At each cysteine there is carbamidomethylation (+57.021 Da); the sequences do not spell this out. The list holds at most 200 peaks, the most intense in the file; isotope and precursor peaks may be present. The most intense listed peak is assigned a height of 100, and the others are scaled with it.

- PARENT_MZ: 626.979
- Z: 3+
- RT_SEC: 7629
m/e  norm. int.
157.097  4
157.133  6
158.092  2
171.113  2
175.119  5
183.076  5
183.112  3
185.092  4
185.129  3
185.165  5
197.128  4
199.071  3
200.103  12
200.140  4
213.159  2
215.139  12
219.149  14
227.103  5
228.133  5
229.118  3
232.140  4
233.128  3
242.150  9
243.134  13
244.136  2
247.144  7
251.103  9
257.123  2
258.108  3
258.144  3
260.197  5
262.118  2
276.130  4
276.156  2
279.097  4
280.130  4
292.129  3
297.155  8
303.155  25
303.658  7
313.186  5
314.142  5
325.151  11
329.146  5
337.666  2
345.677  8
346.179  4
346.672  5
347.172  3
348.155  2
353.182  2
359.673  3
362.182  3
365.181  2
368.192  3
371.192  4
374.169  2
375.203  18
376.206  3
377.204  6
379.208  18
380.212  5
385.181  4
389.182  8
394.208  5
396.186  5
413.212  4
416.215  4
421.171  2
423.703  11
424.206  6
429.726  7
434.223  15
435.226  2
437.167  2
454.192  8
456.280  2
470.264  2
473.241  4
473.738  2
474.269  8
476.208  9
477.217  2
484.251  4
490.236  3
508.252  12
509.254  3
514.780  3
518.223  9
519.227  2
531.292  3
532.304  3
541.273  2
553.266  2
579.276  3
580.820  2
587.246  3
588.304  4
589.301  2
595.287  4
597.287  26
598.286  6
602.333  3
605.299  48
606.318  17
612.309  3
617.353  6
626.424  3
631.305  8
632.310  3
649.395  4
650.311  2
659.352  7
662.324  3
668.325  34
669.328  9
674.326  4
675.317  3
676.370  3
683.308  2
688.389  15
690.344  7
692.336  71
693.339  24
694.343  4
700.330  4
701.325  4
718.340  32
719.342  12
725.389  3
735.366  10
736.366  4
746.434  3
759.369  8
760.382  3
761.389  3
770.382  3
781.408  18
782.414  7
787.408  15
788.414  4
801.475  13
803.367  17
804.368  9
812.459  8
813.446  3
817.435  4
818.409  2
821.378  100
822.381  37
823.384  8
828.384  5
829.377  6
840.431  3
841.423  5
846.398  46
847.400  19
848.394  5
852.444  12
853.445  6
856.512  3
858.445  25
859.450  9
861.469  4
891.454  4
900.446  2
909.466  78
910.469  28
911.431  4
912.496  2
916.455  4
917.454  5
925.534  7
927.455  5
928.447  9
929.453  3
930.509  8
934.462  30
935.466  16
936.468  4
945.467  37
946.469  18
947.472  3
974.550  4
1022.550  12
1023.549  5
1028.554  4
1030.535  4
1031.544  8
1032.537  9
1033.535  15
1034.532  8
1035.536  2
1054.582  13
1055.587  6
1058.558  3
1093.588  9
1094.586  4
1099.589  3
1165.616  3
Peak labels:
a2: 157.10
y1-17: 158.09
y1: 175.12
b2: 185.09
int VI-28: 185.17
int QV-28: 200.14
int VI: 213.16
int EI-28: 215.14
int PE: 227.10
int QV: 228.13
y2: 232.14
int IQ: 242.15
int EI: 243.13
int EI 13C: 244.14
int QE: 258.11
int YQ: 292.13
y5^2+: 303.16
y5^2+ 13C: 303.66
y6-18^2+: 337.67
y6^2+: 346.67
y6^2+ 13C: 347.17
b3: 348.16
int QEI-18: 353.18
y3-17: 362.18
int QEI: 371.19
int PEF: 374.17
y3: 379.21
y3 13C: 380.21
int PYQ: 389.18
int YQE: 421.17
int EIQV: 470.26
y4-18: 490.24
y4: 508.25
y4 13C: 509.25
int PYQE: 518.22
int PYQE 13C: 519.23
b5-18: 587.25
y5: 605.30
int PYQEI: 631.31
int PYQEI 13C: 632.31
y6-18: 674.33
a6: 690.34
y6: 692.34
y6 13C: 693.34
y6 13C2: 694.34
b6-18: 700.33
b6: 718.34
b6 13C: 719.34
int PYQEIQ: 759.37
y7-18: 803.37
y7-18 13C: 804.37
a7: 818.41
y7: 821.38
y7 13C: 822.38
y7 13C2: 823.38
b7-18: 828.38
b7-17: 829.38
b7: 846.40
b7 13C: 847.40
y8-18: 916.46
b8-18: 927.46
b8-17: 928.45
b8-17 13C: 929.45
y8: 934.46
y8 13C: 935.47
y8 13C2: 936.47
b8: 945.47
b8 13C: 946.47
b8 13C2: 947.47
y9: 1033.54
y9 13C: 1034.53
y9 13C2: 1035.54
b9: 1058.56
Candidate peptides:
- SPYQEIQVIESPEFGR (confident, 99%)
Chemical formula: C84H127N21O28; Bonds covered: 12 of 15; Protein match: Polyamine aminopropyltransferase 1 (speE1, O66473); Organism: Aquifex aeolicus; Observed mass: 1877.915 Da

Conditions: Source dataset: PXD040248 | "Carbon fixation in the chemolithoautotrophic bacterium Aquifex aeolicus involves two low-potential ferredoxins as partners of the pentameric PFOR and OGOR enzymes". The material is from Aquifex aeolicus. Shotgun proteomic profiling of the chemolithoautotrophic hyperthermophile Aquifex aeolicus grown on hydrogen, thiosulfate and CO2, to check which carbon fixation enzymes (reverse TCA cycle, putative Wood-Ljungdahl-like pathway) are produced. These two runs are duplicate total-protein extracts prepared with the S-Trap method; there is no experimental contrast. Recorded for this sample: strain: VF5; material: cells; medium: SME mineral medium with thiosulfate under H2/CO2; time: late exponential phase; extract: total protein extract (5% SDS), S-Trap digestion. Enzymatic digestion was performed using trypsin. MS instrument: Q Exactive | fragmentation: HCD.